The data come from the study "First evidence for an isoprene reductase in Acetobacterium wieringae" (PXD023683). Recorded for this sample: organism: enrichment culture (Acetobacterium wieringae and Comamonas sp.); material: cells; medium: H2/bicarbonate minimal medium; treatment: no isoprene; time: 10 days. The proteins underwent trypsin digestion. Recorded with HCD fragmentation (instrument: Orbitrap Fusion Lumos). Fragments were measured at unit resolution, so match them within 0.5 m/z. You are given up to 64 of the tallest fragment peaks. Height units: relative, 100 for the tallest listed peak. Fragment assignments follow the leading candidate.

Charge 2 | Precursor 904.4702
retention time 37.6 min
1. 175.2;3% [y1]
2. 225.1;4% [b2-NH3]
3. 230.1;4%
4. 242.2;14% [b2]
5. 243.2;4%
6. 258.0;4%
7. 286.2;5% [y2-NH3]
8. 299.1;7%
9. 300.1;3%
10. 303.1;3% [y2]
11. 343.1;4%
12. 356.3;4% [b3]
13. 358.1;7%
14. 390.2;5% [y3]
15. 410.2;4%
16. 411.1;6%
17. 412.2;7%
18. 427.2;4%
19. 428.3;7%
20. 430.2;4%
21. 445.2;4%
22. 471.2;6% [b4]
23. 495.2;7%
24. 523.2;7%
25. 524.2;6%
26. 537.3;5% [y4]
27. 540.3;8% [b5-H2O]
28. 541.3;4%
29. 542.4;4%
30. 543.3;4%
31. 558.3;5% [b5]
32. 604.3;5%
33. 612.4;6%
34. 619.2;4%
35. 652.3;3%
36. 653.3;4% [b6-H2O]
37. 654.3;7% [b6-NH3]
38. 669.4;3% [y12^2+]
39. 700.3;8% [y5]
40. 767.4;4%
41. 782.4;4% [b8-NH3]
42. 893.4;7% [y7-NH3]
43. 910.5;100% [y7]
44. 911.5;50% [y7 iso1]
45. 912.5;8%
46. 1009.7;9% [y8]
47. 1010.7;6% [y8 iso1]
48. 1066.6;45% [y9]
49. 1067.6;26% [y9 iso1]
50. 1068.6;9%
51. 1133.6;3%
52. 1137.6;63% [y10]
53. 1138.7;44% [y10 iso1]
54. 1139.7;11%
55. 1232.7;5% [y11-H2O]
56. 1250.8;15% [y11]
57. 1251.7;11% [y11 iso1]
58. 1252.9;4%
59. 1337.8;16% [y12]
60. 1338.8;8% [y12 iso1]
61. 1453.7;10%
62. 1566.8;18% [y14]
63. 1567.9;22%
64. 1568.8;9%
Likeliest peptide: IQNDSIAGVPLYFSQR, very strong
PTMs: none
Chemical formula: C81H126N22O25
Calculated mass: 1806.9264 Da
Mass error: -0.3 ppm
Share of listed intensity explained: 72%
Observed mass: 1806.926 Da